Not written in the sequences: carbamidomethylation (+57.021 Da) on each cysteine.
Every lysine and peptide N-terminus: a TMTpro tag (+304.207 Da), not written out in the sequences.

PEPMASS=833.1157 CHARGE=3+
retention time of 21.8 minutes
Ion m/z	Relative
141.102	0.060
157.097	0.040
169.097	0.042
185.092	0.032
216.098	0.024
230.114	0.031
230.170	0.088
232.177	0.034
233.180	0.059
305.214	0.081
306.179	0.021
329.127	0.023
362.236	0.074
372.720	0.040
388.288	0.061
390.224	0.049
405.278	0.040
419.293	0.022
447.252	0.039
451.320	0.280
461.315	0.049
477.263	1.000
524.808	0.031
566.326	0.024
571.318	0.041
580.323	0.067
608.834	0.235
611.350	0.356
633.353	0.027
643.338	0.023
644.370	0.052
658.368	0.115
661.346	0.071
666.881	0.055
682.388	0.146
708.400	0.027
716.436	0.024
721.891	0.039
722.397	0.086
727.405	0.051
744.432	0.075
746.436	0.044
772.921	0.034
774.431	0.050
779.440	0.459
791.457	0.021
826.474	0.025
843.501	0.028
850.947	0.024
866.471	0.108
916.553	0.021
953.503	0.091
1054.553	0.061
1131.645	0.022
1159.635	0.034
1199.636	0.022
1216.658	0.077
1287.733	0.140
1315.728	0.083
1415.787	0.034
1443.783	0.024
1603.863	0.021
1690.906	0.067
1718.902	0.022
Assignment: RGPEVTSQGVQTSSPACK (firm, 99%)
PTMs: only the fixed ones
Chemical formula: C92[13C]14H179N27[15N]4O35S
Monoisotopic mass: 2496.3252 Da
Intensity explained: 65%
Backbone bonds with an ion: 13 of 17
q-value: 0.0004
Order not fixed by the main ion series: G2-E4, T6-Q8
Annotated peaks:
- y4, 779.440
- y2, 611.350
- y1, 451.320
- b9(2+), 608.834
- y3, 682.388
- a10, 1287.733
- b10(2+), 658.368
- y5, 866.471
- y6, 953.503
- b11(2+), 722.397
- b10, 1315.728
- whole tag, 305.214
- b9, 1216.658
- b4, 744.432
- y10-NH3(2+), 661.346
- a14, 1690.906
- b8(2+), 580.323
- y7, 1054.553
- int. PA-CO, 141.102
- b4-NH3, 727.405
- y4(2+), 390.224
- b1, 461.315
- int. PA, 169.097
- b8-H2O(2+), 571.318
- int. GV, 157.097
- b4(2+), 372.720
- a11, 1415.787
- b8, 1159.635
- b12(2+), 772.921
- int. SP, 185.092
- int. QT, 230.114
- b5, 843.501
- b5-NH3, 826.474
- a4, 716.436
- int. SQ, 216.098
- b14-H2O(2+), 850.947
- b11, 1443.783
- int. PAC, 329.127
- b9-NH3, 1199.636
- a8, 1131.645
- b14, 1718.902
- y2(2+), 306.179

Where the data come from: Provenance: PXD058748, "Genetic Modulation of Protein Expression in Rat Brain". The sample comes from Rattus norvegicus. Sample details: material: whole brain. Proteins were cut into peptides with trypsin. Peptides were fragmented with HCD and the spectra were recorded on Orbitrap Fusion.